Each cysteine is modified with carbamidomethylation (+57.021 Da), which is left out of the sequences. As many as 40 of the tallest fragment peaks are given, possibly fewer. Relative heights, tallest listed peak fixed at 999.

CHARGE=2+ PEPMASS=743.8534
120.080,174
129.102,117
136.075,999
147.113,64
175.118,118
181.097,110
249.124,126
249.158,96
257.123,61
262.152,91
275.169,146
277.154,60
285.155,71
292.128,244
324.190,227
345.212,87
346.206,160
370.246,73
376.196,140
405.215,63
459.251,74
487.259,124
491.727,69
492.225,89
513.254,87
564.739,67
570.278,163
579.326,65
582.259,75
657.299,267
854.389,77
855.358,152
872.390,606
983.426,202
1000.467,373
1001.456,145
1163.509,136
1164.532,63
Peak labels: [(175.12, "y1"), (262.15, "y2"), (376.20, "y3"), (513.25, "y4"), (570.28, "y5"), (657.30, "y6"), (872.39, "y8"), (1000.47, "y9"), (1163.51, "y10"), (582.26, "y10(2+)"), (324.19, "b3"), (487.26, "b4"), (854.39, "y8-18"), (855.36, "y8-17"), (983.43, "y9-17"), (491.73, "y9-18(2+)"), (492.23, "y9-17(2+)"), (249.16, "int LY-28"), (257.12, "int QQ"), (277.15, "int LY"), (292.13, "int YQ"), (405.22, "int LYQ"), (136.08, "imm Y")]
Candidate: [-17.0265]-QVLYQQSSGHNSR 0.99
PTMs: cyclisation to pyroglutamate on the N-terminus | Formula: C62H95N21O22 | Monoisotopic mass: 1485.6961 Da | Precursor mass error: -2.6 ppm | Share of listed intensity explained: 75% | Backbone bonds with an ion: 9 of 12 | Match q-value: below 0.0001 | Protein's organism: Rattus norvegicus | Precursor neutral mass: 1485.692 Da | Residues the ladder does not order: Q1-L3, Q6-S7

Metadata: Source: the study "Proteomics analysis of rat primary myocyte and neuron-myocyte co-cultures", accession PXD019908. The sample is from Rattus norvegicus. Cleavage enzyme: trypsin. Acquisition instrument: Q Exactive.